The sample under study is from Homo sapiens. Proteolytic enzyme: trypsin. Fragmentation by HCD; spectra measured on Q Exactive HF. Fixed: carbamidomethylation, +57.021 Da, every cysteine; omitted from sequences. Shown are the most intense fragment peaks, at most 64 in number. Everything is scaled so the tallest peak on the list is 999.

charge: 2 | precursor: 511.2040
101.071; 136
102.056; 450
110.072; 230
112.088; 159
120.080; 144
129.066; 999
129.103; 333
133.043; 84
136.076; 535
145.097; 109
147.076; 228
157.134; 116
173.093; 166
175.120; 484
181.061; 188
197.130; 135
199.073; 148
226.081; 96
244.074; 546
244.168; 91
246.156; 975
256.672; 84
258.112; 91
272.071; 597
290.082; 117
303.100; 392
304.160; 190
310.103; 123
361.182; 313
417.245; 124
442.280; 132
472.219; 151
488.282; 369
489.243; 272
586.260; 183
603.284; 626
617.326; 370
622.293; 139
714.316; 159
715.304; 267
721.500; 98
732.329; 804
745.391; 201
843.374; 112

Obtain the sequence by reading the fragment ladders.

The precursor at m/z 511.2040, charge 2+, has a neutral mass of 1020.393 Da.

y ions read from the C-terminal end; the starting point is water plus a proton (19.018):
y1 175.120: +156.102 = R
y2 246.156: +71.036 = A
y3 361.182: +115.026 = D
y4 489.243: +128.061 = Q
y5 603.284: +114.041 = N
y6 732.329: +129.045 = E
Interval from the last y ion to the full peptide (MH+): 289.07 = a gap consistent with C(+57.02) + E

Partial sequence: <289.07>ENQDAR.

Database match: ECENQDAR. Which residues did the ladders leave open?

The gap of 289.07 is EC[+57.0215], calculated 289.073.
Total: 1020.393 Da calculated, 1020.393 Da from the precursor.

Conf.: 99%
Ions assigned: 246.156 -> y2, 732.329 -> y6, 603.284 -> y5, 272.071 -> b2-H2O, 175.120 -> y1, 102.056 -> a1, 361.182 -> y3, 489.243 -> y4, 715.304 -> y6-NH3, 586.260 -> y5-NH3, 714.316 -> y6-H2O, 112.088 -> R-NH3 immonium, 472.219 -> y4-NH3, 101.071 -> Q immonium, 290.082 -> b2, 133.043 -> C(cam) immonium